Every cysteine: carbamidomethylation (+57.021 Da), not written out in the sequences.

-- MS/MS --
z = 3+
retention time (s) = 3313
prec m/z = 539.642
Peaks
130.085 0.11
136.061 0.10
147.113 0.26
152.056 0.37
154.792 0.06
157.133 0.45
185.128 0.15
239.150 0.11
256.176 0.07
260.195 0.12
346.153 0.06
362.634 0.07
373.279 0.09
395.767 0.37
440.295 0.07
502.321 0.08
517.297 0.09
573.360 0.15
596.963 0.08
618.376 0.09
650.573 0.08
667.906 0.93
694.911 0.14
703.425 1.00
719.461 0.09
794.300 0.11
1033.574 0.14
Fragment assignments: 130.085 -> y1-NH3 | 147.113 -> y1 | 157.133 -> a2 | 185.128 -> b2 | 256.176 -> VR internal | 260.195 -> y2 | 373.279 -> y3 | 440.295 -> b4 | 502.321 -> y4 | 573.360 -> y5 | 618.376 -> y11-H3PO4(2+) | 667.906 -> y12-H3PO4(2+) | 703.425 -> y13-H3PO4(2+) | 719.461 -> b7-H3PO4
Proposed peptides: {"LAVRPLS(+79.97)VQAEILK": 0.99}
Mods: phosphorylation on S7
Intensity explained: 67%
Cleavages seen: 7 of 13
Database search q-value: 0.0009
Residues whose order the peaks leave open: L1-A2, V3-R4, P5-Q9

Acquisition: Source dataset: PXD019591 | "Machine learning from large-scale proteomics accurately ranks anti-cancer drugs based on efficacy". The specimen is from Homo sapiens. Experimental condition: material: cancer cell line. Digestion: trypsin. The instrument in this experiment was Q Exactive Plus.